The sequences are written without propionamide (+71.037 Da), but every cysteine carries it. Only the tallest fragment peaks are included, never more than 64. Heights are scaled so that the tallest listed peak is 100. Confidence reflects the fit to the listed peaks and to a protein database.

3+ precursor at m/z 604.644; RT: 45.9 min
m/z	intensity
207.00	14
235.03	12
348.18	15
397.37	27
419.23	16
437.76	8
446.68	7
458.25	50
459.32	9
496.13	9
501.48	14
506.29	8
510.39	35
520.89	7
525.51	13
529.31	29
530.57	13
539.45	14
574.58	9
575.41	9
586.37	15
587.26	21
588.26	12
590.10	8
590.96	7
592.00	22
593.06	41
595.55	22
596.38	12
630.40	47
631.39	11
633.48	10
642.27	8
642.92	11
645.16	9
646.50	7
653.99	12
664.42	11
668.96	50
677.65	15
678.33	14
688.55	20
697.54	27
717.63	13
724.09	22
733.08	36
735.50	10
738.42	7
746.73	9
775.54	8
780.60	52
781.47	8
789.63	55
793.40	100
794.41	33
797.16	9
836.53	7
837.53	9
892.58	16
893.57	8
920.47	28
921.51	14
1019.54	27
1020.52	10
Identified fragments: 458.25 [y4]; 529.31 [y5 +A]; 630.40 [y6 +T]; 793.40 [y7 +Y]; 892.58 [y8 +V]; 446.68 [y8^2]; 539.45 [y10^2 +GQ]; 653.99 [y13^2 +SAA]; 697.54 [y14^2 +S]; 733.08 [y15^2 +A]; 789.63 [y16^2 +L]; 235.03 [b2 +SF]; 348.18 [b3 +L]; 419.23 [b4 +A]; 506.29 [b5 +S]; 664.42 [b7 +SA]; 735.50 [b8 +A]; 920.47 [b10 +GQ]; 1019.54 [b11 +V]; 510.39 [b11^2]; 592.00 [b12^2 +Y]; 642.27 [b13^2 +T]; 678.33 [b14^2 +A]; 437.76 [y8-H2O^2]; 780.60 [y16-H2O^2]; 633.48 [b13-H2O^2]; 668.96 [b14-H2O^2]; 459.32 [y4 M+1]; 631.39 [y6 M+1]; 794.41 [y7 M+1]; 893.57 [y8 M+1]; 921.51 [b10 M+1]
Peptide call: SFLASSAAGQVYTAPVDK
Estimated probability: 99%
Modified residues: none | Chemical formula: C81H126N20O27 | Intensity explained: 65% | Bond coverage: 11 of 17 | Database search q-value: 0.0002 | Order not fixed by the main ion series: S1-F2, S6-A7, G9-Q10, P15-K18

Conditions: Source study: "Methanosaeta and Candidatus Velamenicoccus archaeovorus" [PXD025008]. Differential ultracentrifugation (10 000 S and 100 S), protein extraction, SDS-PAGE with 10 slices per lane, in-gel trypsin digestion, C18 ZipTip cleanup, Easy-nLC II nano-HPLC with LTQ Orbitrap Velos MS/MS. Conditions of this sample: run type: fraction series; organism: Methanosaeta and Candidatus Velamenicoccus archaeovorus (enrichment culture); material: cells; medium: methanogenic medium with limonene as carbon source; extract: 10 000 S pellet (10kS cells); fraction: gel slice 02. Proteolytic enzyme: trypsin. The mass spectrometer used was LTQ Orbitrap Velos, with CID as the fragmentation method. MS2 resolution: low (0.5 m/z tolerance).